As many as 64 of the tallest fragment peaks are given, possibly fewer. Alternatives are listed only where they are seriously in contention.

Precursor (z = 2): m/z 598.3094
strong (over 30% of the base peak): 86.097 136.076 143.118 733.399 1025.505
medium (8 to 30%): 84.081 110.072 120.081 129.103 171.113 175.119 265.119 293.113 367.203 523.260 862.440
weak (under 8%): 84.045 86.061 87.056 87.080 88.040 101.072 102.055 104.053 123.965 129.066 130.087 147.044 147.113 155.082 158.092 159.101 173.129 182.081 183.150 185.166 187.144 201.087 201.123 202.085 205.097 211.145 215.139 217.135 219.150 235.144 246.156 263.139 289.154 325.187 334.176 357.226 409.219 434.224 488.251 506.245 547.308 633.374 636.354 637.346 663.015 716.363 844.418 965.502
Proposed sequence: AVYEPLNYAR
ID confidence: 0.99
PTMs: none
Formula: C55H82N14O16
Calculated mass: 1194.6033 Da
Precursor error: +0.8 ppm
Intensity explained: 75%
Bonds covered: 7 of 9
Protein: Nitroreductase family protein (ANACAC_00988, B0MBG7)
Protein's organism: Anaerostipes caccae
Explained peaks: [(84.045, "imm. E-H2O"), (86.097, "imm. L/I"), (87.056, "imm. N"), (102.055, "imm. E"), (136.076, "imm. Y"), (143.118, "a2+"), (158.092, "y1-NH3+"), (171.113, "b2+"), (175.119, "y1+"), (183.150, "internal PL-CO"), (211.145, "internal PL"), (235.144, "internal VY-CO"), (246.156, "y2+"), (263.139, "internal VY"), (265.119, "internal YE-CO"), (293.113, "internal YE"), (325.187, "internal PLN"), (334.176, "b3+"), (367.203, "y6++"), (409.219, "y3+"), (488.251, "internal PLNY"), (523.260, "y4+"), (733.399, "y6+"), (862.440, "y7+"), (1025.505, "y8+")]

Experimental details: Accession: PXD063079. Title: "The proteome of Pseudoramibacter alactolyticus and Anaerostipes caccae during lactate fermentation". Organisms in this study: Anaerostipes caccae and Pseudoramibacter alactolyticus. Recorded for this sample: material: cells; time: mid-exponential phase. The protein sample was treated with trypsin for digestion. Recorded with HCD fragmentation (instrument: Q Exactive).